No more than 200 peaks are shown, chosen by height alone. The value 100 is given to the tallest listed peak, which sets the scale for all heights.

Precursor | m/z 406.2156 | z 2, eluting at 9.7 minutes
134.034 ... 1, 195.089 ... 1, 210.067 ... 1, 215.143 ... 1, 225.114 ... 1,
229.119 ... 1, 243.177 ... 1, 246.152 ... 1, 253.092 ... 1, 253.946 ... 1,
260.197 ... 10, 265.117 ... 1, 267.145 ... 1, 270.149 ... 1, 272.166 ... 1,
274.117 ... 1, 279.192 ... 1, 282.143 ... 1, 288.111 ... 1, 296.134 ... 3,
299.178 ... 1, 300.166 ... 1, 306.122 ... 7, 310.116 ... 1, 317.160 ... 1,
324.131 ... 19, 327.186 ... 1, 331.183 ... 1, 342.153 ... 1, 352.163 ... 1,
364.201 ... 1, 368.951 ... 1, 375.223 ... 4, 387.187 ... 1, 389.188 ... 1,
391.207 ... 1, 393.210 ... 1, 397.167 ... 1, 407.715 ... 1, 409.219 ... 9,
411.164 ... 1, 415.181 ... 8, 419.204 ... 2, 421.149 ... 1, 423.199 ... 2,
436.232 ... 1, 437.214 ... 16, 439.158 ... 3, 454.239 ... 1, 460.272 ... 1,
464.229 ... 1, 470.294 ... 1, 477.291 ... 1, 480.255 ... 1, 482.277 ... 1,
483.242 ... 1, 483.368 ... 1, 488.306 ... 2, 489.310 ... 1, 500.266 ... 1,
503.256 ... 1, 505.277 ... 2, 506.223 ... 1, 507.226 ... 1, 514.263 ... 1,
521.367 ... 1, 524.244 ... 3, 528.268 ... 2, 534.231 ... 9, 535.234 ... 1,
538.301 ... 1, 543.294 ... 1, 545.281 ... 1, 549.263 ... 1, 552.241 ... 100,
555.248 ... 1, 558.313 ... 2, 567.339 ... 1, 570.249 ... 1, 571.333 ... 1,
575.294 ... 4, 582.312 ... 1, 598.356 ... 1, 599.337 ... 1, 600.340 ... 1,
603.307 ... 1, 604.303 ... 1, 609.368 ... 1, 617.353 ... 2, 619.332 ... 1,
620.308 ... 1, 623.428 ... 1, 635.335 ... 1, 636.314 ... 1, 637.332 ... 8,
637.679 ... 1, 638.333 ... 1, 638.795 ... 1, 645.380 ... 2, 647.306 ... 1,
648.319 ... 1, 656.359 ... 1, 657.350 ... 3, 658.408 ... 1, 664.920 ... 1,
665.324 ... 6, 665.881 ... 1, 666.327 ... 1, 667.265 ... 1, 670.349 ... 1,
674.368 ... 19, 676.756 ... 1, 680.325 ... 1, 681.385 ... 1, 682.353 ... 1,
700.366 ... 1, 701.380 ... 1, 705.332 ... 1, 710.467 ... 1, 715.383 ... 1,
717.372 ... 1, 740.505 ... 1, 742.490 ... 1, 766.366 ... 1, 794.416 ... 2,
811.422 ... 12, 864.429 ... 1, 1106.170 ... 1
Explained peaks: 260.20 = y(2), 375.22 = y(3), 488.31 = y(4), 617.35 = y(5), 674.37 = y(6), 195.09 = b(2), 324.13 = b(3), 437.21 = b(4), 552.24 = b(5), 665.32 = b(6), 470.29 = y(4)-H2O, 599.34 = y(5)-H2O, 656.36 = y(6)-H2O, 657.35 = y(6)-NH3, 306.12 = b(3)-H2O, 419.20 = b(4)-H2O, 534.23 = b(5)-H2O, 296.13 = a(3), 409.22 = a(4), 524.24 = a(5), 637.33 = a(6), 229.12 = int. ID, 415.18 = int. GEID, 489.31 = y(4) isotope, 535.23 = b(5)-H2O isotope, 600.34 = y(5)-H2O isotope, 638.33 = a(6) isotope, 666.33 = b(6) isotope
Possible sequences:
  HGEIDIK (0.90)
Modified residues: none | Precursor mass error: -8.5 ppm | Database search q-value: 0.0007 | Protein's organism: Mus musculus | Measured neutral mass: 810.417 Da | Residues the ladder does not order: none

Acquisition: The origin of the sample is Mus musculus. Experimental condition: extract: BONCAT-labelled protein enrichment (DBCO beads). Enzyme: trypsin. Instrument used: timsTOF Pro.